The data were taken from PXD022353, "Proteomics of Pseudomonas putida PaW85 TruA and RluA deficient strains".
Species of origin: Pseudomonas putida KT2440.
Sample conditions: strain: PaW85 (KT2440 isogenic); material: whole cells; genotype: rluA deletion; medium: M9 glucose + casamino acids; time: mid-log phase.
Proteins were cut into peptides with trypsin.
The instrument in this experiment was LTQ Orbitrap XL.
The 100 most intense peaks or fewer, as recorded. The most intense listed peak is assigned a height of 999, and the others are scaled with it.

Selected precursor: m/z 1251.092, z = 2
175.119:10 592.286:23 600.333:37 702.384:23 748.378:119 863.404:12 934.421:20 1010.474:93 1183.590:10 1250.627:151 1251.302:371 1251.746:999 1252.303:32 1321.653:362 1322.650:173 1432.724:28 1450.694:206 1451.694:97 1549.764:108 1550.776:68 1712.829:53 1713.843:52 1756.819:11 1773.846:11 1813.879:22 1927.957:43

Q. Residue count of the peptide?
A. Its length is 23 residues.

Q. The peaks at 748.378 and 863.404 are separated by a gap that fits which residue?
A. A residue mass of 115.027, that of aspartate (D), matches the observed gap of 115.026.

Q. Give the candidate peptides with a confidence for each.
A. TLEETGGTYVEPTIFDGVTNAMR [0.99]

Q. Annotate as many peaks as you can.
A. 1321.653 [y12] | 1450.694 [y13] | 1322.650 [y12 iso1] | 748.378 [y7] | 1549.764 [y14] | 1451.694 [y13 iso1] | 1010.474 [y9] | 1550.776 [y14 iso1] | 1712.829 [y15] | 1713.843 [y15 iso1] | 592.286 [y5] | 1813.879 [y16] | 934.421 [b9-H2O] | 863.404 [y8] | 175.119 [y1]

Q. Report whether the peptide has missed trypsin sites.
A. None were missed.